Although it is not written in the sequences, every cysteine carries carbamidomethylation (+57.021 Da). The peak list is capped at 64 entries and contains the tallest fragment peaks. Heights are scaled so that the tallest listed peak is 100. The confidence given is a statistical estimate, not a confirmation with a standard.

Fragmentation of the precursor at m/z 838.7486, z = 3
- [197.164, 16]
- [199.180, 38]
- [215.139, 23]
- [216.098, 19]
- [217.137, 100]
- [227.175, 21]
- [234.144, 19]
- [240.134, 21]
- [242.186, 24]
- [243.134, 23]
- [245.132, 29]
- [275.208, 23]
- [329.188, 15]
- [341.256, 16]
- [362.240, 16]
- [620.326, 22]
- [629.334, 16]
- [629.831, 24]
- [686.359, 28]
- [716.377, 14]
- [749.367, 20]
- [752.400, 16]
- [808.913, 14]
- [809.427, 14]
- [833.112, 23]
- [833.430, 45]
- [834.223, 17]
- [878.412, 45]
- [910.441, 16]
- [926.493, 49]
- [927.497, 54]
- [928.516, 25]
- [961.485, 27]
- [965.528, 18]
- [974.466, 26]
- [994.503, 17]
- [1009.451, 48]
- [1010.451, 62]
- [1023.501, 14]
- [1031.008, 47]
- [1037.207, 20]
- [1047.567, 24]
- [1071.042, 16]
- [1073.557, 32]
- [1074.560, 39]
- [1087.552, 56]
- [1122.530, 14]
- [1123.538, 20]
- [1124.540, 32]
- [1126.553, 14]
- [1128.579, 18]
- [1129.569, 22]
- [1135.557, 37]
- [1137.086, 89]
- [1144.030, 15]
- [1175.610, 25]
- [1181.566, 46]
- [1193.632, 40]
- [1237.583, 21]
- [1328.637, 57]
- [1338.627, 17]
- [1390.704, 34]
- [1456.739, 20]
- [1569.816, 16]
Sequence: MLEENTNILKFGYQFTQQGPR
Match confidence: highly likely
Elemental formula: C112H172N30O34S
Share of listed intensity explained: 27%
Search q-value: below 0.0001
Species: Homo sapiens
Measured neutral mass: 2513.224 Da
Residues whose order the peaks leave open: M1-L2, E4-I8, T16-R21
Marked peaks:
y6 686.359
y7 833.430
y8 961.485
y9 1124.540
y10 1181.566
y11 1328.637
y12 1456.739
y13 1569.816
y18(2+) 1071.042
y19(2+) 1135.557
b2 245.132
b12 1390.704
y19-H2O(2+) 1126.553
a2 217.137

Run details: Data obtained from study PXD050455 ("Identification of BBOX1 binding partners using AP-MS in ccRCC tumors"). Material from Homo sapiens was analysed. Conditions of this sample: material: cell-derived xenograft tumor; extract: HA-agarose immunoprecipitate, tryptic digest. The peptides come from proteins digested with trypsin. Note that the data were acquired on Q Exactive HF with HCD fragmentation.